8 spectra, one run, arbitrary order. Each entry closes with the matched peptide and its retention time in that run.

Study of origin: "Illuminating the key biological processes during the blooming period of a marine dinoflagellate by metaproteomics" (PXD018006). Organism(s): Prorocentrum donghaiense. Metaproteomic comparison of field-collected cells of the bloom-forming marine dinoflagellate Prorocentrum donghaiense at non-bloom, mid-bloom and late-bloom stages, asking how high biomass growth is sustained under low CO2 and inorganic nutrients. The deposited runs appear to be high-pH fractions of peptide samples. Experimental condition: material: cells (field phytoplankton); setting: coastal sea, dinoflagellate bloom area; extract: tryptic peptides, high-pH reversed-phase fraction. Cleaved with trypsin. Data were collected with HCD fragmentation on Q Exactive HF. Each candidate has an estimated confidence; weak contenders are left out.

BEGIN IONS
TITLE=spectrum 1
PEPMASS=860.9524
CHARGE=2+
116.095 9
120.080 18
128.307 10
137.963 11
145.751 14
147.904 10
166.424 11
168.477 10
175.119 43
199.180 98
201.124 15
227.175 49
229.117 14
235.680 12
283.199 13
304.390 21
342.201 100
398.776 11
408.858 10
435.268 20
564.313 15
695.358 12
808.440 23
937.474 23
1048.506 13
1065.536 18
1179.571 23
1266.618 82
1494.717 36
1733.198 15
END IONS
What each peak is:
m/z 175.12: y1
m/z 435.27: y3
m/z 564.31: y4
m/z 695.36: y5
m/z 808.44: y6
m/z 937.47: y7
m/z 1065.54: y8
m/z 1179.57: y9
m/z 1266.62: y10
m/z 1494.72: y12
m/z 227.18: b2
m/z 342.20: b3
m/z 1048.51: y8-NH3
m/z 199.18: a2
m/z 201.12: internal LS
m/z 229.12: internal LD
m/z 120.08: Imm-F
Match: LLDLSNQELMELFR (confidence 0.99)
RT: 54.9 min

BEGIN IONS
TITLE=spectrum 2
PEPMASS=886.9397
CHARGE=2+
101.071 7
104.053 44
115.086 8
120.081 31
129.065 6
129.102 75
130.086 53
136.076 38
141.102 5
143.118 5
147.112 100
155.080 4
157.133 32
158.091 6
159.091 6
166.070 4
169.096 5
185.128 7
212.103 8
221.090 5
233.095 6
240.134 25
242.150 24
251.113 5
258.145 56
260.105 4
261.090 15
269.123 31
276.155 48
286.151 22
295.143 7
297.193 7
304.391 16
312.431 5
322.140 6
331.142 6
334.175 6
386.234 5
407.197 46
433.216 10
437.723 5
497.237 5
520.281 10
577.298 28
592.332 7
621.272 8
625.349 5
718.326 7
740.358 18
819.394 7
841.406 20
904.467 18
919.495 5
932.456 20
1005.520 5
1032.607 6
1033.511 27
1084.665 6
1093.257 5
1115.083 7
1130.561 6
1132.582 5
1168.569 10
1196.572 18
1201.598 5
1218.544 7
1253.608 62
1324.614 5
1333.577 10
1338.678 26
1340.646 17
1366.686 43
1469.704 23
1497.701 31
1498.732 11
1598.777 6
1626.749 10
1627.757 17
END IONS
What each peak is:
m/z 147.11: y1
m/z 276.16: y2
m/z 407.20: y3
m/z 520.28: y4
m/z 577.30: y5
m/z 740.36: y6
m/z 841.41: y7
m/z 1340.65: y12
m/z 286.15: b2
m/z 433.22: b3
m/z 718.33: b6
m/z 819.39: b7
m/z 932.46: b8
m/z 1033.51: b9
m/z 1196.57: b10
m/z 1253.61: b11
m/z 1366.69: b12
m/z 1497.70: b13
m/z 1626.75: b14
m/z 129.10: y1-H2O
m/z 130.09: y1-NH3
m/z 258.15: y2-H2O
m/z 1168.57: y10-H2O
m/z 1469.70: y13-H2O
m/z 269.12: b2-NH3
m/z 904.47: a8
m/z 1005.52: a9
m/z 1338.68: a12
m/z 155.08: internal PG
m/z 221.09: internal YG
m/z 233.10: internal MT
m/z 261.09: internal ME
m/z 322.14: internal TYG
m/z 334.18: internal YGL
m/z 104.05: Imm-M
m/z 120.08: Imm-F
m/z 136.08: Imm-Y
m/z 1627.76: b14 M+1
Match: ERFPGMTITYGLMEK (confidence 0.99)
RT: 42.4 min

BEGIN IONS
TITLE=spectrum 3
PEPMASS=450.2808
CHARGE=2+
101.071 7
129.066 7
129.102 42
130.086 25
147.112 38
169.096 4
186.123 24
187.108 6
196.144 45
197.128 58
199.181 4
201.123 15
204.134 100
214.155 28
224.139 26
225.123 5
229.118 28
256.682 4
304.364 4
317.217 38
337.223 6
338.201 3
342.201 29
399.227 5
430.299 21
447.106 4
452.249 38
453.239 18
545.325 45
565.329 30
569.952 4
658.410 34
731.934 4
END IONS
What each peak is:
m/z 147.11: y1
m/z 204.13: y2
m/z 317.22: y3
m/z 430.30: y4
m/z 545.33: y5
m/z 658.41: y6
m/z 129.10: y1-H2O
m/z 130.09: y1-NH3
m/z 186.12: y2-H2O
m/z 187.11: y2-NH3
m/z 224.14: b2-H2O
m/z 225.12: b2-NH3
m/z 337.22: b3-H2O
m/z 338.20: b3-NH3
m/z 452.25: b4-H2O
m/z 453.24: b4-NH3
m/z 565.33: b5-H2O
m/z 101.07: a1
m/z 214.16: a2
m/z 201.12: internal ID-CO
m/z 229.12: internal ID
m/z 342.20: internal LID
Match: QLIDLLGK (confidence 0.99)
RT: 39.9 min

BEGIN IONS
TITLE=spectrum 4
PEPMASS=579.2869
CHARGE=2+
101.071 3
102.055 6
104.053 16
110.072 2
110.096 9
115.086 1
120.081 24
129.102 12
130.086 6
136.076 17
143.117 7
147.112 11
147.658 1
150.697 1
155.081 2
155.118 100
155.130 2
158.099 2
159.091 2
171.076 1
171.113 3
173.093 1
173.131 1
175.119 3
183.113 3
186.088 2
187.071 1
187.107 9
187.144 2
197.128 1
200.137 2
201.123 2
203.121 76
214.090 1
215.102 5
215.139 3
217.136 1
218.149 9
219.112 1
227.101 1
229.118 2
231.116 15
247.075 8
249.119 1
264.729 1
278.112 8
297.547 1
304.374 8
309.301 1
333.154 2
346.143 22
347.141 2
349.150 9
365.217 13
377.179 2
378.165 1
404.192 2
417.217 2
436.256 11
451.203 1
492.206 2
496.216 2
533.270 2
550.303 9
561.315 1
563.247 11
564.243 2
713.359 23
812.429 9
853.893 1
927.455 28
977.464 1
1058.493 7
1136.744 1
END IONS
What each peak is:
m/z 147.11: y1
m/z 218.15: y2
m/z 365.22: y3
m/z 436.26: y4
m/z 550.30: y5
m/z 713.36: y6
m/z 812.43: y7
m/z 927.46: y8
m/z 1058.49: y9
m/z 231.12: b2
m/z 346.14: b3
m/z 129.10: y1-H2O
m/z 130.09: y1-NH3
m/z 200.14: y2-H2O
m/z 201.12: y2-NH3
m/z 533.27: y5-NH3
m/z 203.12: a2
m/z 186.09: internal NA
m/z 187.11: internal DV-CO
m/z 215.10: internal DV
m/z 219.11: internal AF
m/z 247.08: internal MD
m/z 278.11: internal YN
m/z 333.15: internal NAF
m/z 349.15: internal YNA
m/z 377.18: internal VYN
m/z 378.17: internal DVY
m/z 404.19: internal NAFA
m/z 492.21: internal DVYN
m/z 496.22: internal YNAF
m/z 104.05: Imm-M
m/z 120.08: Imm-F
m/z 136.08: Imm-Y
Match: VMDVYNAFAK (confidence 0.99)
RT: 55.8 min

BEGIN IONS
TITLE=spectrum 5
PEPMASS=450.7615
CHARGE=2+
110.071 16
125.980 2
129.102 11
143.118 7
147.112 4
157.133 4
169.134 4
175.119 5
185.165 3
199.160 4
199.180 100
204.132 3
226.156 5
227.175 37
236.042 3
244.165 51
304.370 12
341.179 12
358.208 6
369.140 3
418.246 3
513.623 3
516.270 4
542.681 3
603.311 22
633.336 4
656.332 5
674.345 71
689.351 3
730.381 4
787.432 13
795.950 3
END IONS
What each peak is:
m/z 147.11: y1
m/z 244.17: y2
m/z 358.21: y3
m/z 516.27: y5
m/z 603.31: y6
m/z 674.35: y7
m/z 787.43: y8
m/z 227.18: b2
m/z 129.10: y1-H2O
m/z 226.16: y2-H2O
m/z 341.18: y3-NH3
m/z 656.33: y7-H2O
m/z 199.18: a2
Match: LLASSANPK (confidence 0.99)
RT: 15.5 min

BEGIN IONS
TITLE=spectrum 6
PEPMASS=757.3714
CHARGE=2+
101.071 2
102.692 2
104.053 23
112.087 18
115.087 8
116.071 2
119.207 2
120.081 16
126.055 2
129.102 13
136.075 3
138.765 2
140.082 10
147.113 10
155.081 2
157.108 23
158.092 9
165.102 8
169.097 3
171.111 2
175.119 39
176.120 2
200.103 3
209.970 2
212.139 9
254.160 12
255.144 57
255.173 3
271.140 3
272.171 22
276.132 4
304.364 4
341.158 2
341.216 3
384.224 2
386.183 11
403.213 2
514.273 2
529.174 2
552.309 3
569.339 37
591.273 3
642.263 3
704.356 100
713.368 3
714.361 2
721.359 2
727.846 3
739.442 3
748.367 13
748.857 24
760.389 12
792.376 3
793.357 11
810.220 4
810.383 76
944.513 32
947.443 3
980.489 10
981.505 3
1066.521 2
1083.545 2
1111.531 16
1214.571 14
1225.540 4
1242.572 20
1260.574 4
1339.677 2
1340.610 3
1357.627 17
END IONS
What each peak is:
m/z 175.12: y1
m/z 272.17: y2
m/z 403.21: y3
m/z 591.27: y5
m/z 704.36: y6
m/z 947.44: y9
m/z 1260.57: y12
m/z 1357.63: y13
m/z 254.16: b2
m/z 810.38: b8
m/z 980.49: b10
m/z 1111.53: b11
m/z 1242.57: b12
m/z 157.11: y1-H2O
m/z 158.09: y1-NH3
m/z 255.14: y2-NH3
m/z 386.18: y3-NH3
m/z 1340.61: y13-NH3
m/z 792.38: b8-H2O
m/z 793.36: b8-NH3
m/z 1225.54: b12-NH3
m/z 1214.57: a12
m/z 748.37: precursor-H2O 2+
m/z 748.86: precursor-NH3 2+
m/z 155.08: internal PG
m/z 171.11: internal LG
m/z 200.10: internal QA
m/z 101.07: Imm-Q
m/z 104.05: Imm-M
m/z 112.09: Imm-R-NH3
Match: RPGQQAGDLGMMPR (confidence 0.99)
RT: 24.7 min

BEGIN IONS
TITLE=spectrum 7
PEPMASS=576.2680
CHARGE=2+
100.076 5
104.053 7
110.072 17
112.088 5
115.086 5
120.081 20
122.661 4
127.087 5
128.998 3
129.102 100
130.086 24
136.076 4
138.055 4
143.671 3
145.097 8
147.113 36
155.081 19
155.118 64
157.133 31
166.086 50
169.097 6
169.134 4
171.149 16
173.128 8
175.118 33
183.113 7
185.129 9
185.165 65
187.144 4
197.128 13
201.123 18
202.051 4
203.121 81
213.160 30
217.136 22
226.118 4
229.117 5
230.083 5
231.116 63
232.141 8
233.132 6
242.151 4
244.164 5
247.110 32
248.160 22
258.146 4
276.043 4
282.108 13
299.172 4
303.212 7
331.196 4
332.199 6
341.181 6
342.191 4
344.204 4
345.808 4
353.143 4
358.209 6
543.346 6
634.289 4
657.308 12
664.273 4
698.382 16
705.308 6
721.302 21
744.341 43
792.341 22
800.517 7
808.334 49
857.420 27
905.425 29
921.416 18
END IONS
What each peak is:
m/z 175.12: y1
m/z 232.14: y2
m/z 664.27: y6
m/z 721.30: y7
m/z 808.33: y8
m/z 921.42: y9
m/z 231.12: b2
m/z 344.20: b3
m/z 657.31: y7-CH4SO
m/z 744.34: y8-CH4SO
m/z 857.42: y9-CH4SO
m/z 203.12: a2
m/z 258.15: internal ISG
m/z 104.05: Imm-M
m/z 112.09: Imm-R-NH3
Match: VMISGGNNM(+15.99)GR (confidence 0.99)
RT: 17.2 min

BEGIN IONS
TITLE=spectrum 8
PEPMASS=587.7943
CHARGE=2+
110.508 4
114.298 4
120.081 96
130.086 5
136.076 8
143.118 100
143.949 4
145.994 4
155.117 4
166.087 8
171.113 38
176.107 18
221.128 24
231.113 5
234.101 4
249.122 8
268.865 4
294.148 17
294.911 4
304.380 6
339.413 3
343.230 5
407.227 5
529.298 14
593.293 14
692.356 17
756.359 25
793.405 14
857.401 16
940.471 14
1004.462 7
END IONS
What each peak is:
m/z 294.15: y2
m/z 407.23: y3
m/z 593.29: y5
m/z 756.36: y6
m/z 857.40: y7
m/z 1004.46: y8
m/z 171.11: b2
m/z 130.09: y1-NH3
m/z 343.23: y3-CH4SO
m/z 529.30: y5-CH4SO
m/z 692.36: y6-CH4SO
m/z 793.41: y7-CH4SO
m/z 940.47: y8-CH4SO
m/z 143.12: a2
m/z 221.13: internal FT-CO
m/z 231.11: internal FT-H2O
m/z 249.12: internal FT
m/z 120.08: Imm-F
m/z 136.08: Imm-Y
Match: AVFTYGELM(+15.99)K (confidence 0.99)
RT: 32.8 min